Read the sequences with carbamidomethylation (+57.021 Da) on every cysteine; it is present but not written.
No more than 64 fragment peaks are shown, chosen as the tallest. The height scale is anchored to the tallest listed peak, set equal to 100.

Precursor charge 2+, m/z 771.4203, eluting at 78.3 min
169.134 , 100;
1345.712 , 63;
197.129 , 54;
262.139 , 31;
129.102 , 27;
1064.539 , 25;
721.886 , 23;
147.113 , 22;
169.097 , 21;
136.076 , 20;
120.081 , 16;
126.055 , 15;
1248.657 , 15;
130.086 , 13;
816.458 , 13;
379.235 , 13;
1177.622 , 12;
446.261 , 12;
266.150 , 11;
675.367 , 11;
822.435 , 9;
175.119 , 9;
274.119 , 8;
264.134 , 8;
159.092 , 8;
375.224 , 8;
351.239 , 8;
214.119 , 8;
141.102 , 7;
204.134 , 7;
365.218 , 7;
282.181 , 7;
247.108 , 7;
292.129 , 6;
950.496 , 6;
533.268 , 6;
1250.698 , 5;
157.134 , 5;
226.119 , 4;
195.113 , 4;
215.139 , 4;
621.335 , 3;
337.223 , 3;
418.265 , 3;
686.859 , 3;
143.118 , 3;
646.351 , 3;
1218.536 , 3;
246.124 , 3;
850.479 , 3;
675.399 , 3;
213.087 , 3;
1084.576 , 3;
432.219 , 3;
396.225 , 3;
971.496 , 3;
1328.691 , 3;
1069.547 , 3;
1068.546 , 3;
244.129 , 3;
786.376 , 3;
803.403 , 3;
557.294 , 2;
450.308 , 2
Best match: VPPAINQFTQALDK
Est. probability: 0.99
Runners-up: none close
Modifications: none | Chemical formula: C70H112N18O21 | Theoretical neutral mass: 1540.8249 Da | Precursor mass error: +0.7 ppm | Backbone bonds with an ion: 12 of 13 | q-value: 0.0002 | Residues the ladder does not order: T9-Q10
Fragment matches:
  120.081 imm. F
  129.102 y1-H2O
  130.086 y1-NH3
  141.102 internal PA-CO
  147.113 y1
  169.097 internal PA
  169.134 a2
  195.113 internal PP
  197.129 b2
  244.129 y2-H2O
  262.139 y2
  266.150 internal PPA
  282.181 internal PAI
  337.223 a4
  365.218 b4
  375.224 y3
  379.235 internal PPAI
  396.225 internal PAIN
  446.261 y4
  557.294 y5-NH3
  621.335 internal PPAINQ
  675.367 y6
  721.886 y13++
  822.435 y7
  950.496 y8
  1064.539 y9
  1177.622 y10
  1248.657 y11
  1328.691 y12-NH3
  1345.712 y12

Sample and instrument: enzyme=trypsin. Note that the instrument was Q Exactive.